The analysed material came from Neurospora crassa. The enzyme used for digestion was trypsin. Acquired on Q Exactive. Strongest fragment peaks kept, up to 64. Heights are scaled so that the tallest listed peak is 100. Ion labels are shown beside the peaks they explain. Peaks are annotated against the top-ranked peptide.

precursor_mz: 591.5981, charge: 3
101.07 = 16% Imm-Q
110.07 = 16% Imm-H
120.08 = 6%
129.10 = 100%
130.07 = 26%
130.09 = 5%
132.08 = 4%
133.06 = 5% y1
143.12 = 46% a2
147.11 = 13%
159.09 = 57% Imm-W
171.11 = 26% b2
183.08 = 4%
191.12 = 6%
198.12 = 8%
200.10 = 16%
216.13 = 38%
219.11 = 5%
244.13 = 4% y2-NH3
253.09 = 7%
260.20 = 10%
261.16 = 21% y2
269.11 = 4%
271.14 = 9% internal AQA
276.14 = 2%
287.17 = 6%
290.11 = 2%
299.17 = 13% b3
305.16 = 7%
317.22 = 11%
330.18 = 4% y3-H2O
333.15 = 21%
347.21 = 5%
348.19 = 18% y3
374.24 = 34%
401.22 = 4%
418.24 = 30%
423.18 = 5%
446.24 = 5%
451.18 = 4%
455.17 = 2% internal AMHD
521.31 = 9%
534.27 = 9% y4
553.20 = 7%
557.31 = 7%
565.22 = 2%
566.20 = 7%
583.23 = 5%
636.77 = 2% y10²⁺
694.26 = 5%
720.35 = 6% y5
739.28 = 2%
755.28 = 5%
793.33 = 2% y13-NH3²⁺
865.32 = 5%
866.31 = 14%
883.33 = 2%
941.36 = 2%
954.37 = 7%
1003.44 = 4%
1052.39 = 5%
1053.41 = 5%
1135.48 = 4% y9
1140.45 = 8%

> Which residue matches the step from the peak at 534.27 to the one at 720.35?
The residue mass of tryptophan (W) is 186.08, which matches the gap of 186.08.

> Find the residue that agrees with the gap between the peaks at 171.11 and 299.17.
The gap amounts to 128.06; the matching residue is glutamine (Q) at residue mass 128.06.

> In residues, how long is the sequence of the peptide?
It contains 15 residues.

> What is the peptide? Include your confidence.
VAQAMHDQGDWWSKN, 99%